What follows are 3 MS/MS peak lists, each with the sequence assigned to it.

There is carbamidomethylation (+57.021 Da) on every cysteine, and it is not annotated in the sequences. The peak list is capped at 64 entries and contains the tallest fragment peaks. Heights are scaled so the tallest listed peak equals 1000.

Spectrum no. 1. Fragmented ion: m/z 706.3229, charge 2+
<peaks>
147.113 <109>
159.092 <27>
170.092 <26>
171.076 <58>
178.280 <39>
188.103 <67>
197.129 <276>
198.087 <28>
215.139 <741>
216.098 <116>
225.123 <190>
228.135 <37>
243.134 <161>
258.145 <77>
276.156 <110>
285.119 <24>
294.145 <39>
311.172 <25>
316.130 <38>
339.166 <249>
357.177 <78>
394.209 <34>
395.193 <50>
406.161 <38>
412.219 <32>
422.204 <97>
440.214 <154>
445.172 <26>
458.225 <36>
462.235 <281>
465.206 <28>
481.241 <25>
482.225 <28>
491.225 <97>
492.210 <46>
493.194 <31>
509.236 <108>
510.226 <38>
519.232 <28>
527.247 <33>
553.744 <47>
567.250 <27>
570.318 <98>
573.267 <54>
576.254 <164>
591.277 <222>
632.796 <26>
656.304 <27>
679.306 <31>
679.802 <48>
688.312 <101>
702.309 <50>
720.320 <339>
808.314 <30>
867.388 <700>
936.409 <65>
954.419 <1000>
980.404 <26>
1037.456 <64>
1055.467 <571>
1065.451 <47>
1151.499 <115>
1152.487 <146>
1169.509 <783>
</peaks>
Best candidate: ELNTSFEEWEK
P(correct): 99%
Fragment ions:
y_1	147.113
immonium W	159.092
int NT-CO	188.103
int NT-H2O	198.087
a_2	215.139
int NT	216.098
b_2-H2O	225.123
int LN	228.135
b_2	243.134
y_2-H2O	258.145
y_2	276.156
int EW	316.130
b_3-H2O	339.166
b_3	357.177
int FEE	406.161
b_4-H2O	440.214
int EEW	445.172
b_4	458.225
y_3	462.235
int SFEE	493.194
y_8-H2O^2	519.232
b_5-H2O	527.247
y_4-H2O	573.267
y_9-H2O^2	576.254
y_4	591.277
y_10-H2O^2	632.796
y_5-H2O	702.309
y_5	720.320
y_6	867.388
y_7-H2O	936.409
y_7	954.419
y_8-H2O	1037.456
y_8	1055.467
y_9-H2O	1151.499
y_9-NH3	1152.487
y_9	1169.509

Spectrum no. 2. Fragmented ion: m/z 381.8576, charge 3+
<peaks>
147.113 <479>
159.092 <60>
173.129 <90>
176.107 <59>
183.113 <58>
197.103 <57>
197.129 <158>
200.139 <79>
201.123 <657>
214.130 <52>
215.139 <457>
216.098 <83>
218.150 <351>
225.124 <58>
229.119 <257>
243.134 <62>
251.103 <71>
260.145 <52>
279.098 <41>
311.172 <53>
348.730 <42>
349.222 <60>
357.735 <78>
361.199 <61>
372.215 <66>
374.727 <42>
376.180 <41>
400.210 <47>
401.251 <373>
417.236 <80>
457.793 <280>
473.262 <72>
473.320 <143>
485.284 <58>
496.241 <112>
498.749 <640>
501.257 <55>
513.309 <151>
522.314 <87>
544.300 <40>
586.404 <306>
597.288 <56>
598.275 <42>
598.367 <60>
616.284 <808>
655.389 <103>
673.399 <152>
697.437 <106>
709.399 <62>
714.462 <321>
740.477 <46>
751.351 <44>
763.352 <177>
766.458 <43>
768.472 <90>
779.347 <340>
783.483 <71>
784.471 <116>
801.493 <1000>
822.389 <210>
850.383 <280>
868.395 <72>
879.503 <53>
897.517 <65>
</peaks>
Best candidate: FGRWTDYAK
P(correct): 99%
Fragment ions:
y_1	147.113
immonium W	159.092
y_2-H2O	200.139
y_2-NH3	201.123
y_2	218.150
b_3	361.199
precursor-NH3^3	376.180
int GRW	400.210
y_4	496.241
y_8^2	498.749
int GRWT	501.257
y_5	597.288
b_6	763.352
Probably co-isolated: VELSQLRVAK [z=3] - b_2 229.119, y_4 473.320, y_5 586.404, y_6 714.462, y_7 801.493

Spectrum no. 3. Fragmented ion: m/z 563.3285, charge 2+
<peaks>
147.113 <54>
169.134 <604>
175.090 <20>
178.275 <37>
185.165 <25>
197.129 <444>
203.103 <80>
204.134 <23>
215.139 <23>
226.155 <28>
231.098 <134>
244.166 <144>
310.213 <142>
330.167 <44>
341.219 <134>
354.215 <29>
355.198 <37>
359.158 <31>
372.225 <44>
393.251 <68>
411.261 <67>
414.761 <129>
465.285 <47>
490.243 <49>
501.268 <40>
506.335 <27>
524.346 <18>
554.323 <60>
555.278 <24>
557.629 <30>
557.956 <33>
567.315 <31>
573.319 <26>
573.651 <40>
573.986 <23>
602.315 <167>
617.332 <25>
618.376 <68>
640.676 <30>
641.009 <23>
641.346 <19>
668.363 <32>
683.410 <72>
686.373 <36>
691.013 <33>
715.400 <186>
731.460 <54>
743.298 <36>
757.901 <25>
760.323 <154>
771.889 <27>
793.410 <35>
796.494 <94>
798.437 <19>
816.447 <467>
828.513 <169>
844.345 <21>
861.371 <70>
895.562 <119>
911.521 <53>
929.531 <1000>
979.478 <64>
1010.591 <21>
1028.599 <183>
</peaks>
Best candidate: PVLTLTEQPK
P(correct): 90%
Fragment ions:
y_1	147.113
a_2	169.134
b_2	197.129
int LT	215.139
y_2-H2O	226.155
y_2	244.166
b_3	310.213
y_3-H2O	354.215
y_3-NH3	355.198
int TEQ	359.158
y_3	372.225
b_4-H2O	393.251
b_4	411.261
y_4	501.268
b_5-H2O	506.335
b_5	524.346
precursor-H2O^2	554.323
y_5	602.315
y_6	715.400
y_7-H2O	798.437
y_7	816.447
y_8-H2O	911.521
y_8	929.531
y_9-H2O	1010.591
y_9	1028.599
Probably co-isolated: TEVLTQLPPK [z=2] - b_2 231.098, b_3 330.167, y_3 341.219, y_6 683.410, y_7 796.494, y_8 895.562

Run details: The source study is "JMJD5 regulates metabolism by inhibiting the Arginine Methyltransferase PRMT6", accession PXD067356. The study's record names Homo sapiens and Mus musculus. The protease here was trypsin. For these measurements the instrument was Orbitrap Fusion Lumos and fragmentation was done by HCD.